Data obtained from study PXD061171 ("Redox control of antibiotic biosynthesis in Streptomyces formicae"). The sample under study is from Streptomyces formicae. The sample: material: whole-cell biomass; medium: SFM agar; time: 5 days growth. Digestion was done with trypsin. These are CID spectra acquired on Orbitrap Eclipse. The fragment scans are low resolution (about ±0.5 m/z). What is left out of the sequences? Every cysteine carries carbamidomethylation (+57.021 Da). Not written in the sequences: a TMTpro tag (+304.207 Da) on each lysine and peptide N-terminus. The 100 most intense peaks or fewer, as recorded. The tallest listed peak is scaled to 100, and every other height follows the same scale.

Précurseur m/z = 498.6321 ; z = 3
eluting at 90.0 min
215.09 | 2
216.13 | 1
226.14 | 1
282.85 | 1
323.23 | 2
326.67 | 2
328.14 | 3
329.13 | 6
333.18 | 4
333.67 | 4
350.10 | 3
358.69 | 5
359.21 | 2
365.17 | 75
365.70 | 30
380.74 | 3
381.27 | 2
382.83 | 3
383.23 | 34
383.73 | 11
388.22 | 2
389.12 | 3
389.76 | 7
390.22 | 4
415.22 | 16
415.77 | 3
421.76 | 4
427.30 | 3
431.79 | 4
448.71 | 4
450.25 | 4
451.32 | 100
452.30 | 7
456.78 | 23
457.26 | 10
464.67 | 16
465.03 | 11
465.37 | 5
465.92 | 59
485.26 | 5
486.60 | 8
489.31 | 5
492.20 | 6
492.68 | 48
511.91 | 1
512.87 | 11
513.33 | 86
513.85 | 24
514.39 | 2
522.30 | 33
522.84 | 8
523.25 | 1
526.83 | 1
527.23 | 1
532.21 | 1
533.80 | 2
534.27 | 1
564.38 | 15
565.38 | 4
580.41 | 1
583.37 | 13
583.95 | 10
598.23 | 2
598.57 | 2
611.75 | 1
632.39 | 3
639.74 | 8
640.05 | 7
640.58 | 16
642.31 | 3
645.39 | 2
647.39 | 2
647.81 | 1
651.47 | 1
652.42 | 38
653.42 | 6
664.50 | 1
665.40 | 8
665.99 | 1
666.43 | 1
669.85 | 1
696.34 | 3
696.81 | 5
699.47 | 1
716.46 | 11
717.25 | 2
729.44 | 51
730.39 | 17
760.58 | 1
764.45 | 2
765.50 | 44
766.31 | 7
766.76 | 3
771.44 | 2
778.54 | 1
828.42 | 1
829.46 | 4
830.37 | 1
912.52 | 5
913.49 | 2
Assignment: LAYIPFGVGPR, near certain
Calculated mass: 1492.8727 Da | Mass error: +1.2 ppm | Intensity explained: 31% | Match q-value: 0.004 | Protein match: Cytochrome P450 (KY5_3474, A0A291QA39) | Position in protein: 379-389 | Organism: Streptomyces formicae | Observed mass: 1492.874 Da
Fragment ions: 329.13 -> y3 +GPR; 485.26 -> y5 +GV; 632.39 -> y6 +F; 729.44 -> y7 +P; 365.17 -> y7^2; 421.76 -> y8^2 +I; 489.31 -> b2 +LA; 652.42 -> b3 +Y; 765.50 -> b4 +I; 583.37 -> b8^2; 390.22 -> a1; 492.68 -> p-18^3; 653.42 -> b3 iso1; 730.39 -> y7 iso1; 766.31 -> b4 iso1